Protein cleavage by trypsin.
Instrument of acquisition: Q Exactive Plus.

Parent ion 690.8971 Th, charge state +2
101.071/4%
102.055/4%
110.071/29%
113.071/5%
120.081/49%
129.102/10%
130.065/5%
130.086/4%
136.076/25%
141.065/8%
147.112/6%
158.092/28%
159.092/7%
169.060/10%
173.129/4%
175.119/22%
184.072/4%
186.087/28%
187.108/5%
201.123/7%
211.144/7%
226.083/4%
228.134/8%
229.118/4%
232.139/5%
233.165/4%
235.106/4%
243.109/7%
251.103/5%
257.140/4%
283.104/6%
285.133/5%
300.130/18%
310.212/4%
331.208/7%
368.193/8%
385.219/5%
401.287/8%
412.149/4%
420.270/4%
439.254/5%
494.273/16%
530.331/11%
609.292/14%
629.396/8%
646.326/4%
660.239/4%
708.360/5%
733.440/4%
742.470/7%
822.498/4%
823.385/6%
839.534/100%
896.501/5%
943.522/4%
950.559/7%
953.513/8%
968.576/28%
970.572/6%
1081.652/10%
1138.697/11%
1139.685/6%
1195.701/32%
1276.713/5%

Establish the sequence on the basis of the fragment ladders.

For the precursor at m/z 690.8971 in charge state 2+, the neutral mass is 1379.780 Da.

y ions read from the C-terminal end; the starting point is water plus a proton (19.018):
y1 175.119: +156.101 = R
y3 401.287: +226.168 = maybe L/I + L/I
y4 530.331: +129.044 = E
y5 629.396: +99.065 = V
y7 839.534: +210.138 = a gap that could be L/I + P
y8 968.576: +129.042 = E
y9 1081.652: +113.076 = L/I
y? 1195.701: +114.049 = maybe N, or G + G
Last y ion to MH+: 185.09 = a gap that could be A + N, or G + Q

The b series goes from the N-terminus, and its starting value is a proton (1.007):
b2 186.087: +185.080 = a gap that could be A + N, or G + Q
b3 243.109: +57.022 = G
b4 300.130: +57.021 = G

That gives <gap 185.080>GGLE<gap 210.138>VE<gap 226.168>R; these steps do not settle the rest. I and L are not distinguished.

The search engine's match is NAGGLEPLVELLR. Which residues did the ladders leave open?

NA accounts for the 185.080 gap (calc. 185.080).
PL accounts for the 210.138 gap (calc. 210.137).
LL accounts for the 226.168 gap (calc. 226.168).
Peptide mass: 1379.777 Da (calculated).

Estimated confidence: almost certain, 99%
Marked peaks: [(102.06, "immonium E"), (158.09, "a2"), (169.06, "b2-17"), (175.12, "y1"), (186.09, "b2"), (201.12, "internal-VE-28"), (211.14, "internal-PL"), (226.08, "b3-17"), (228.13, "internal-GGL"), (229.12, "internal-VE"), (243.11, "b3"), (283.10, "b4-17"), (300.13, "b4"), (310.21, "internal-PLV"), (401.29, "y3"), (420.27, "y7^2"), (439.25, "internal-EPLV"), (530.33, "y4"), (629.40, "y5"), (839.53, "y7"), (950.56, "y8-18"), (968.58, "y8"), (1081.65, "y9"), (1195.70, "y11")]